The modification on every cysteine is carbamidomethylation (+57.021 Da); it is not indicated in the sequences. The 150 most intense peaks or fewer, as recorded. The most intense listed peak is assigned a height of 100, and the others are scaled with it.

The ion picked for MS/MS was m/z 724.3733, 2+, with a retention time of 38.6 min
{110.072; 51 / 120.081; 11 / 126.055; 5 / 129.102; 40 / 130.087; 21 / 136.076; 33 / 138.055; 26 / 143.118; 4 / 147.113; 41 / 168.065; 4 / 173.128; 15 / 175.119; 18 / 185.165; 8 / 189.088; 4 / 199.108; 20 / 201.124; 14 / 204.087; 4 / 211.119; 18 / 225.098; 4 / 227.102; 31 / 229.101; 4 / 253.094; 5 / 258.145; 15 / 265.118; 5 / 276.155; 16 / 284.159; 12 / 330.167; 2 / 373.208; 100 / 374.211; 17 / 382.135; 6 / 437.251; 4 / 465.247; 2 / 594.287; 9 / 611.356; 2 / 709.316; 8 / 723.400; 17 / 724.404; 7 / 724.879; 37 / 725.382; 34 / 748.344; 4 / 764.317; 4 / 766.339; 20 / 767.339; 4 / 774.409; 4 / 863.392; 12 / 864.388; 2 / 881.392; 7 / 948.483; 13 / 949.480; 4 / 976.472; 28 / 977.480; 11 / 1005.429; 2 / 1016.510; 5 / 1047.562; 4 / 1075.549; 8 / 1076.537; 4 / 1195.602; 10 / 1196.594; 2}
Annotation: 147.113 y1 +K, 276.155 y2 +E, 373.208 y3 +P, 465.247 b4, 594.287 b5 +E, 709.316 b6 +D, 766.339 b7 +G, 863.392 b8 +P, 976.472 b9 +L, 1075.549 b10 +V, 129.102 y1-18, 130.087 y1-17, 258.145 y2-18, 185.165 a2, 437.251 a4, 948.483 a9, 199.108 int(PE-28), 225.098 int(DH-28), 227.102 int(PE), 253.094 int(DH), 382.135 int(DHE), 110.072 imm(H), 374.211 y3 13C, 767.339 b7 13C, 864.388 b8 13C, 949.480 a9 13C, 977.480 b9 13C
Top hit: LVDHEDGPLVPEK
ID confidence: secure
Mods: none
Precursor error: -2.4 ppm
Bond coverage: 9 of 12
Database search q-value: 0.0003
Organism: Arabidopsis thaliana
Order not shown by the fragments: L1-H4

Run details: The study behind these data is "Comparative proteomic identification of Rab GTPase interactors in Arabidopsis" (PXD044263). Taxonomy: Arabidopsis thaliana. The study sought candidate interactors of post-Golgi Rab GTPases in Arabidopsis roots. GFP-tagged RAB-A5c, RAB-A2a and RAB-G3f were pulled down with anti-GFP beads from crosslinked microsomes, with untagged wild-type Col-0 plants as control, about three replicates per line. Interactor lists were ranked by comparing the proteomes. Conditions of this sample: strain: Col-0; material: roots; treatment: naphthyl acetic acid; dose: 5 µM; time: 3 days after treatment (17 days growth); medium: 0.3x Murashige and Skoog, 1% sucrose, liquid; extract: anti-GFP co-immunoprecipitation of crosslinked microsomes. Proteolysis was carried out with trypsin. Note that the instrument was Q Exactive.